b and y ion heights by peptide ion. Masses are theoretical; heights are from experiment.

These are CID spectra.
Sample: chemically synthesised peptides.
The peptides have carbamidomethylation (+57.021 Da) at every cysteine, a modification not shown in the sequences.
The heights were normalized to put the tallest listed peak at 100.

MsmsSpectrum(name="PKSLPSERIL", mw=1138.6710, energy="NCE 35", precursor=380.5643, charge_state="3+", msms=[(132.10, 7, "y1"), (226.15, 10, "b2"), (262.17, 13, "b5++"), (305.68, 10, "b6++"), (313.19, 7, "b3"), (357.71, 100, "y6++"), (401.29, 20, "y3"), (426.27, 27, "b4"), (448.25, 13, "b8++"), (504.80, 47, "b9++"), (521.82, 13, "y9++"), (523.32, 3, "b5"), (530.33, 47, "y4"), (617.36, 53, "y5"), (714.41, 3, "y6")])

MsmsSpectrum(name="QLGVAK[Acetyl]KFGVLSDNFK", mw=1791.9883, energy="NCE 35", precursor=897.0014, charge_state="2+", msms=[(294.18, 3, "y2"), (299.17, 4, "b3"), (398.24, 3, "b4"), (408.22, 18, "y3"), (457.78, 2, "b8++"), (469.28, 10, "b5"), (486.29, 2, "b9++"), (513.77, 1, "y9++"), (523.25, 9, "y4"), (577.81, 3, "y10++"), (592.36, 2, "b11++"), (610.28, 18, "y5"), (635.88, 3, "b12++"), (639.38, 6, "b6"), (662.87, 6, "y11++"), (693.39, 5, "b13++"), (698.39, 12, "y12++"), (723.37, 27, "y6"), (747.92, 7, "y13++"), (750.41, 6, "b14++"), (767.48, 52, "b7"), (776.43, 31, "y14++"), (822.44, 8, "y7"), (823.95, 14, "b15++"), (832.97, 15, "y15++"), (879.46, 100, "y8"), (914.55, 5, "b8"), (971.57, 4, "b9"), (1026.53, 36, "y9"), (1070.64, 8, "b10"), (1154.62, 28, "y10"), (1183.72, 6, "b11"), (1270.75, 2, "b12"), (1324.73, 14, "y11"), (1385.78, 12, "b13"), (1395.76, 14, "y12"), (1551.85, 7, "y14"), (1646.89, 5, "b15"), (1664.94, 3, "y15")])

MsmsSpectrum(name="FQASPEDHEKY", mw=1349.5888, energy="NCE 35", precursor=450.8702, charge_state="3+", msms=[(182.08, 1, "y1"), (276.13, 19, "b2"), (288.64, 3, "y4++"), (346.16, 5, "y5++"), (347.17, 3, "b3"), (439.22, 12, "y3"), (459.20, 21, "y7++"), (502.72, 13, "y8++"), (538.24, 100, "y9++"), (576.28, 2, "y4"), (585.26, 2, "b10++"), (602.27, 3, "y10++"), (917.40, 1, "y7")])